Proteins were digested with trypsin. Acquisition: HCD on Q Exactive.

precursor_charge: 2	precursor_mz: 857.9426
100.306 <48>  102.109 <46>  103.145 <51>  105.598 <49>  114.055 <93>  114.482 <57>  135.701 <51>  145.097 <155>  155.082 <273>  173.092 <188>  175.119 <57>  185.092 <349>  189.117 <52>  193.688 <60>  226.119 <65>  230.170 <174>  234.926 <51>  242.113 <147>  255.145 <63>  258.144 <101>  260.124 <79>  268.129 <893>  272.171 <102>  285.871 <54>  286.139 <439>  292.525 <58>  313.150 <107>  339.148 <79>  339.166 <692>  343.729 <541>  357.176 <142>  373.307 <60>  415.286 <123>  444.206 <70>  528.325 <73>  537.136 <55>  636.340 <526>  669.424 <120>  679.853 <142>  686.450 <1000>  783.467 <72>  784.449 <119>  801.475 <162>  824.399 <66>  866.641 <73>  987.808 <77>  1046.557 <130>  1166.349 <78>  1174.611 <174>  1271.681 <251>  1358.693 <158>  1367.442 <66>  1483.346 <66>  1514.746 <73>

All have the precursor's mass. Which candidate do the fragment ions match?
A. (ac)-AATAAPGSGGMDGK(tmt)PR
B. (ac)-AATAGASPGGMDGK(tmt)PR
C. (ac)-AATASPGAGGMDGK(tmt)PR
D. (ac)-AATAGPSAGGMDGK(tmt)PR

C
b and y ion matches: 11 for A, 11 for B, 15 for C and 11 for D.

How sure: 0.99
Peak assignments: b1 114.055, int. AT-CO 145.097, int. PG 155.082, int. AT 173.092, y1 175.119, b2 185.092, int. PGA 226.119, intact tag 230.170, int. SPG 242.113, y2-NH3 255.145, a3 258.144, int. TAS 260.124, b3-H2O 268.129, y2 272.171, b3 286.139, int. ASPG 313.150, b4-H2O 339.166, b4 357.176, int. GK(tmt) 415.286, b5 444.206, y11^2 636.340, y4-NH3 669.424, y12^2 679.853, y4 686.450, y5-H2O 783.467, y5-NH3 784.449, y5 801.475, y8 1046.557, y10 1174.611, y11 1271.681, y12 1358.693